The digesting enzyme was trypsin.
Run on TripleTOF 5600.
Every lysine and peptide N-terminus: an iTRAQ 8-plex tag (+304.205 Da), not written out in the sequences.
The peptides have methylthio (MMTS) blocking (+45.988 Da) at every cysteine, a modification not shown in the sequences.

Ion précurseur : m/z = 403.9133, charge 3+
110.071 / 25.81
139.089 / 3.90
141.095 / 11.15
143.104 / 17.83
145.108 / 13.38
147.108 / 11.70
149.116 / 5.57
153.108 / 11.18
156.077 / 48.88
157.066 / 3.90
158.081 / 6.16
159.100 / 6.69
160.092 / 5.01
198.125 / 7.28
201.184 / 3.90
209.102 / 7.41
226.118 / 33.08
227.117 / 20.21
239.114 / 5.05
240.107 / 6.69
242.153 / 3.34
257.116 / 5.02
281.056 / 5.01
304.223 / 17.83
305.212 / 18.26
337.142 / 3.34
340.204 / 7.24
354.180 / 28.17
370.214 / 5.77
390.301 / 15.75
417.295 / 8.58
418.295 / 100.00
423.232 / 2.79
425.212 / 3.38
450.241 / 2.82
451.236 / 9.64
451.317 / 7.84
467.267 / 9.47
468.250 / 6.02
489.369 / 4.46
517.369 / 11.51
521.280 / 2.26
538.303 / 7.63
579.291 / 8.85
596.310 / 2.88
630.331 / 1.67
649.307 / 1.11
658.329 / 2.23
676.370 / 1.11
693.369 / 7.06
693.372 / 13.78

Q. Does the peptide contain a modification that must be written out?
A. Negative.

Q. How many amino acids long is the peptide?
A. 8 residues in total.

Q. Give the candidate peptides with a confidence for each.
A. LVPQQLAH [high, 99%]

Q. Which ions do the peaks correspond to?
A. 156.077 y1, 227.117 y2, 340.204 y3, 468.250 y4, 596.310 y5, 693.369 y6, 418.295 b1, 517.369 b2, 209.102 y2-H2O, 451.236 y4-NH3, 226.118 y4-NH3++, 579.291 y5-NH3, 390.301 a1, 489.369 a2, 242.153 QL internal, 354.180 PQQ internal, 538.303 PQQLA internal, 110.071 H immonium, 305.212 whole tag